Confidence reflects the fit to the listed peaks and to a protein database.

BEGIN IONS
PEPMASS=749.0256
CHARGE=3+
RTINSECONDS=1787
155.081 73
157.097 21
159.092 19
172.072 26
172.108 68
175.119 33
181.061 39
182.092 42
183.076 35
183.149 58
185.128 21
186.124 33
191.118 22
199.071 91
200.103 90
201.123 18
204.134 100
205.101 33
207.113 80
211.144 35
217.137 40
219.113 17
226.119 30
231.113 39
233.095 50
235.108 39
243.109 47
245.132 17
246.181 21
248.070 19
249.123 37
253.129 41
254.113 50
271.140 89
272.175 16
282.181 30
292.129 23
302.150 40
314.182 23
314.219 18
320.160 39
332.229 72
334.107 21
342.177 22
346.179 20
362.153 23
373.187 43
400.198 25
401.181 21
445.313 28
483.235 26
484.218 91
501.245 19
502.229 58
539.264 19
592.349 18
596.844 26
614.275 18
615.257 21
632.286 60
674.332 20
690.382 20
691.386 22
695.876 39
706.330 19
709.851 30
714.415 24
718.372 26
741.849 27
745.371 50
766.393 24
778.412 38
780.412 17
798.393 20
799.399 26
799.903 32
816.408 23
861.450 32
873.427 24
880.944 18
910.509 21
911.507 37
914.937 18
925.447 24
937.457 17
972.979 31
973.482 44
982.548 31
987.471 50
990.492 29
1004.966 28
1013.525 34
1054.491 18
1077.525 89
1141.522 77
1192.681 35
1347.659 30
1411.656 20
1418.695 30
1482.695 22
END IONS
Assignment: QAAFTMIAGNVSEM[Oxidation]GEM[Oxidation]IKGK
Probability correct: 99%
PTMs: oxidation on M14 and oxidation on M17
Theoretical neutral mass: 2244.0589 Da
Precursor error: -1.7 ppm
Bonds covered: 13 of 20
Taxon: Aliivibrio salmonicida
Residues whose order the peaks leave open: Q1-A2, F4-M6, G9-V11, G15-E16, G20-K21
Assignments:
172.108 → a2
182.092 → b2-H2O
183.076 → b2-NH3
186.124 → y2-H2O
200.103 → b2
204.134 → y2
243.109 → internal-AGN
253.129 → b3-H2O
254.113 → b3-NH3
271.140 → b3
302.150 → internal-AFT-H2O
314.219 → y3-H2O
320.160 → internal-AFT
332.229 → y3
334.107 → internal-EM[Oxidation]G
342.177 → internal-AGNV
346.179 → internal-TMI
373.187 → internal-MIAG
400.198 → b4-H2O
401.181 → b4-NH3
445.313 → y4
501.245 → b5-H2O
502.229 → b5-NH3
592.349 → y5
632.286 → b6-H2O
674.332 → y13-CH4SO++
706.330 → y13++
709.851 → y14-CH4SO++
714.415 → y7-CH4SO
741.849 → y14++
745.371 → b7-H2O
766.393 → y15-CH4SO++
778.412 → y7
798.393 → y15++
816.408 → b8-H2O
861.450 → y8-CH4SO
873.427 → b9-H2O
925.447 → y8
987.471 → b10-H2O
990.492 → y9-CH4SO
1054.491 → y9
1077.525 → y10-CH4SO
1141.522 → y10
1347.659 → y13-CH4SO
1411.656 → y13
1418.695 → y14-CH4SO
1482.695 → y14

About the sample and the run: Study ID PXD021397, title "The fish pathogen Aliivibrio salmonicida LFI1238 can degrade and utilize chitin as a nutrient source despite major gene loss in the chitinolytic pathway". The sample analysed here came from Aliivibrio salmonicida LFI1238. Sample conditions: strain: LFI1238; medium: minimal medium with 1% beta-chitin as sole carbon source; time: mid-exponential phase. The peptides come from proteins digested with trypsin. Tandem mass spectra were obtained on Q Exactive by means of HCD fragmentation.